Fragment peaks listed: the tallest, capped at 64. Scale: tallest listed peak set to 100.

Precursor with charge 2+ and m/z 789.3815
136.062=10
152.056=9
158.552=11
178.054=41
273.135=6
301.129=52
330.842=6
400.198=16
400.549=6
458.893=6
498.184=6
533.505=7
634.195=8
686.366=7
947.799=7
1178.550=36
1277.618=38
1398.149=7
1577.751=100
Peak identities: 686.366 -> y(6) | 1178.550 -> y(10) | 1277.618 -> y(11) | 301.129 -> b(2) | 400.198 -> b(3) | 273.135 -> a(2) | 1577.751 -> precursor
Call: YHVSNYQPSPMVR (prob. 90%)
PTMs: none
Formula: C70H104N20O20S
Error: +1.8 ppm
Intensity explained: 67%
Bonds covered: 3 of 12
Source protein: Uncharacterized protein YggE (yggE, P0ADS7)
Protein positions: 188-200
Observed mass: 1576.748 Da
Order not fixed by the main ion series: Y1-H2, S4-Q7, P8-R13

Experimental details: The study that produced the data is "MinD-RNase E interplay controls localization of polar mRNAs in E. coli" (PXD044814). The sample under study is from Escherichia coli. The sample: strain: chi1488 (minicell-producing); material: minicells (cell poles); extract: anti-GFP pull-down of MS2-GFP-bound RNA, on-bead tryptic digest. The digestion used trypsin. Which instrument? Q Exactive Plus. Note that fragments of known charge are reported as if singly charged.